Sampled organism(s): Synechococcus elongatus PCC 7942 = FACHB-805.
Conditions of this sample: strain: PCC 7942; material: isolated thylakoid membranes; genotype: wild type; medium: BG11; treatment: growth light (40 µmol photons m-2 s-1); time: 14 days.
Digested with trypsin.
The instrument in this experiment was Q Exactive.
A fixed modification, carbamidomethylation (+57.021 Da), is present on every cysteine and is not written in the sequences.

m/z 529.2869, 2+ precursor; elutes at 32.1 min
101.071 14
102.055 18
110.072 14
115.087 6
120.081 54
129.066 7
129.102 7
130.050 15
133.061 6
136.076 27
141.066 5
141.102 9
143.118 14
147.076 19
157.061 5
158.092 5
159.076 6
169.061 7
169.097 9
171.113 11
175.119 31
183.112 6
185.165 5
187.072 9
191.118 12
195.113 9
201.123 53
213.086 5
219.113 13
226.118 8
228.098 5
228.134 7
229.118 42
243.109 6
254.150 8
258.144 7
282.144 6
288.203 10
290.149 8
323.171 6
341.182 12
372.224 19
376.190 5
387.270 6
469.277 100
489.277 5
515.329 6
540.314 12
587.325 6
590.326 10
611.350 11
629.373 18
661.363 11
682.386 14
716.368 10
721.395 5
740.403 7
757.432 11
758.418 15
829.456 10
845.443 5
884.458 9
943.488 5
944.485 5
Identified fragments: 372.224 [y3 +PQK]; 469.277 [y4 +P]; 540.314 [y5 +A]; 611.350 [y6 +A]; 682.386 [y7 +A]; 829.456 [y8 +F]; 229.118 [b2 +VE]; 376.190 [b3 +F]; 129.102 [y1-H2O]; 258.144 [y2-NH3]; 201.123 [a2]; 290.149 [int. FAA]; 323.171 [int. PPQ]; 101.071 [imm. Q]; 102.055 [imm. E]; 120.081 [imm. F]
Candidates, best first:
1. VEFAAAPPQK: secure
Calculated mass: 1056.5604 Da; Share of listed intensity explained: 46%; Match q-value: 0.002; Neutral mass: 1056.559 Da; Peptide ends: one end was not made by the enzyme